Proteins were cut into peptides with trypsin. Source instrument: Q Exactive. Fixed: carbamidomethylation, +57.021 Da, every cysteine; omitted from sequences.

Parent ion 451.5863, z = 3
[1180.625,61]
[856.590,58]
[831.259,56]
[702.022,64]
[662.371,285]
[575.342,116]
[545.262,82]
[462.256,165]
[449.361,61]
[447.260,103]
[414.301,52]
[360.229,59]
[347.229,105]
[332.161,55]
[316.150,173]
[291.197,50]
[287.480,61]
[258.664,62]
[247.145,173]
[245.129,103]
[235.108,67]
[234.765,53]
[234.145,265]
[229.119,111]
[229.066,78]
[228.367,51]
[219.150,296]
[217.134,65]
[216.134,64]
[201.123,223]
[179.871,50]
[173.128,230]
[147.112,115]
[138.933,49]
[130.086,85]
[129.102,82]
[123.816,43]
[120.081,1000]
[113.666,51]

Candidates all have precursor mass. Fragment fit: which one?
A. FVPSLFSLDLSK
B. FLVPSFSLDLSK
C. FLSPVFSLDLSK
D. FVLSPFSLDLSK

D = FVLSPFSLDLSK. The b and y ion matches total 7 for A, 7 for B, 6 for C and 9 for D.

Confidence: 99%
Peak assignments: 120.08 (immonium F), 219.15 (a2), 662.37 (y6), 234.15 (y2), 173.13 (internal-LS-CO), 201.12 (internal-LS), 316.15 (internal-SLD), 247.15 (b2), 462.26 (y4), 575.34 (y5), 147.11 (y1), 229.12 (internal-LD), 347.23 (y3), 245.13 (internal-PF), 447.26 (b4), 130.09 (y1-NH3), 129.10 (y1-H2O), 235.11 (internal-FS), 217.13 (internal-PF-CO), 216.13 (y2-H2O), 360.23 (b3), 332.16 (internal-SPF)